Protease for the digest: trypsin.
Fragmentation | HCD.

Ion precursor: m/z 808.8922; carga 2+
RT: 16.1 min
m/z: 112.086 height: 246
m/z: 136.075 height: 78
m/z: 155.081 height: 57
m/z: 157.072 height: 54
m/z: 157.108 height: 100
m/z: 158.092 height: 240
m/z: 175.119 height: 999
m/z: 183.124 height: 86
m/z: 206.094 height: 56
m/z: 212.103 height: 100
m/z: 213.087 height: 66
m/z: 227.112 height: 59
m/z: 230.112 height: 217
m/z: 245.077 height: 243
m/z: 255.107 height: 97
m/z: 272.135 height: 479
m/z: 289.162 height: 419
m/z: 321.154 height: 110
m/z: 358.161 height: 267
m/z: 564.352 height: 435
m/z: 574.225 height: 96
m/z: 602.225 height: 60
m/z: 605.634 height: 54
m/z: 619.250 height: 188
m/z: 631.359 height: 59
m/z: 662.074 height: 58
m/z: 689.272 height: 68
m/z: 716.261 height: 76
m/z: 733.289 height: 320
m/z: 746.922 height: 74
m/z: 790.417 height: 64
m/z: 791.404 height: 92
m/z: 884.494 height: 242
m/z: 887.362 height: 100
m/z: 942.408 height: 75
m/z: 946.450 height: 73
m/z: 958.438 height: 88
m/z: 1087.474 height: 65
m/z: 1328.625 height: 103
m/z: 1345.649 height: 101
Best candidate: RDW[Dioxidation]ENPGVTQLNR, very likely, 90%
Elemental formula: C67H105N23O24
Calculated monoisotopic mass: 1615.7703 Da
Mass error: -0.3 ppm
Backbone bonds with an ion: 7 of 12
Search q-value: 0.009
Neutral mass: 1615.770 Da
Peak identities: 175.12 y1, 289.16 y2, 884.49 y8, 1345.65 y11, 272.14 b2, 619.25 b4, 733.29 b5, 887.36 b7, 1087.47 b9, 1328.63 b11, 157.11 y1-H2O, 158.09 y1-NH3, 255.11 b2-NH3, 602.23 b4-NH3, 716.26 b5-NH3, 155.08 internal-PG, 212.10 internal-NP, 230.11 internal-TQ, 112.09 Imm-R-NH3